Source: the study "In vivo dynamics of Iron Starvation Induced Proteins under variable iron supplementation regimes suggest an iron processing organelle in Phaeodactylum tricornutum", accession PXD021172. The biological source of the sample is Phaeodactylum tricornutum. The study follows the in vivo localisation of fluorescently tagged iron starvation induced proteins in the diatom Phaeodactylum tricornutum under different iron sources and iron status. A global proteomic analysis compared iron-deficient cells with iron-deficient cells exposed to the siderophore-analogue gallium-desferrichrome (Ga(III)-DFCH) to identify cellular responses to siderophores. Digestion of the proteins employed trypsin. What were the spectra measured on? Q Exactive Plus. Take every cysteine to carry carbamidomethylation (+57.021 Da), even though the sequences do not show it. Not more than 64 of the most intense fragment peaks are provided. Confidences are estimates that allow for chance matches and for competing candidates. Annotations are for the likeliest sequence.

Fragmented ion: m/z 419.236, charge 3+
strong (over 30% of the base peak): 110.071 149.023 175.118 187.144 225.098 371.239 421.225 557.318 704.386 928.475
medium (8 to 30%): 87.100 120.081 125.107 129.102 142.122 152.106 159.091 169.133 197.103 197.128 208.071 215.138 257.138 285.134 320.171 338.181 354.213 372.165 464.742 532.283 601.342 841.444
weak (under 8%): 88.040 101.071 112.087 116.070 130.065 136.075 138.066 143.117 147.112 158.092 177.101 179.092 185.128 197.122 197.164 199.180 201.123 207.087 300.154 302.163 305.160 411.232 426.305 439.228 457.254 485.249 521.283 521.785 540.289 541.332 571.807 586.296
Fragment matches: y1 +R = 175.118 | y3 +PV = 371.239 | y4 +W = 557.318 | y5 +F = 704.386 | y6 +H = 841.444 | y6 2+ = 421.225 | y7 +S = 928.475 | y7 2+ = 464.742 | y8 2+ +L = 521.283 | y9 2+ +T = 571.807 | b2 +LT = 215.138 | y1-NH3 = 158.092 | y3-NH3 = 354.213 | y4-NH3 = 540.289 | b2-H2O = 197.128 | b9-H2O 2+ = 532.283 | a2 = 187.144 | internal SH-CO = 197.103 | internal LS = 201.123 | internal SH-H2O = 207.087 | internal SH = 225.098 | internal HF-CO = 257.138 | internal HF = 285.134 | internal LSH-H2O = 320.171 | internal LSH = 338.181 | internal SHF = 372.165 | internal TLSH = 439.228 | internal LSHF = 485.249 | immonium H = 110.071 | immonium R-NH3 = 112.087 | immonium F = 120.081 | immonium W = 159.091 | y8 2+ M+1 = 521.785
Candidates:
1. LTLSHFWPVR (confidence 99%)
Mods: none
Chemical formula: C61H90N16O13
Theoretical neutral mass: 1254.6873 Da
Cleavages seen: 8 of 9
Protein match: H(+)-transporting two-sector ATPase (PTTT1_LOCUS9686, A0A8J9X105)
Protein positions: 90-99
Organism: Phaeodactylum tricornutum